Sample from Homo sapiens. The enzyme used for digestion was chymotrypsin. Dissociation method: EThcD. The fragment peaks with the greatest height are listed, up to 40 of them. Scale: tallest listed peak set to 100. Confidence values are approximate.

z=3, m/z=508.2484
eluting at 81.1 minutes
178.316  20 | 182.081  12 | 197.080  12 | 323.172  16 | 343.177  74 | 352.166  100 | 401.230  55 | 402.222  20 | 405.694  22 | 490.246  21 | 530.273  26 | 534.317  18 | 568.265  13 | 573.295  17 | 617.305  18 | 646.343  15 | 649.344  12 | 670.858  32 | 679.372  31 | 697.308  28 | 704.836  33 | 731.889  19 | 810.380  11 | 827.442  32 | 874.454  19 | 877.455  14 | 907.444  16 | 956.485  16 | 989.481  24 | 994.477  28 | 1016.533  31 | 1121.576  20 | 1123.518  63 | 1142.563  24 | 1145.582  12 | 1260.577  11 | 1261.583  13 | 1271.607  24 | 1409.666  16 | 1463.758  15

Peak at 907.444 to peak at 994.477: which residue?
The difference is 87.033, which corresponds to serine (S), residue mass 87.032.

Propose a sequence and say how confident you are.
1) VFHESIPEWEHL: high, 99%

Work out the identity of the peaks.
401.230  c3
405.694  y6^2
530.273  c4
568.265  z4
617.305  c5
697.308  z5
704.836  c11^2
810.380  y6
827.442  c7
907.444  z7
956.485  c8
994.477  z8
1123.518  z9
1142.563  c9
1260.577  z10
1261.583  z10+H
1271.607  c10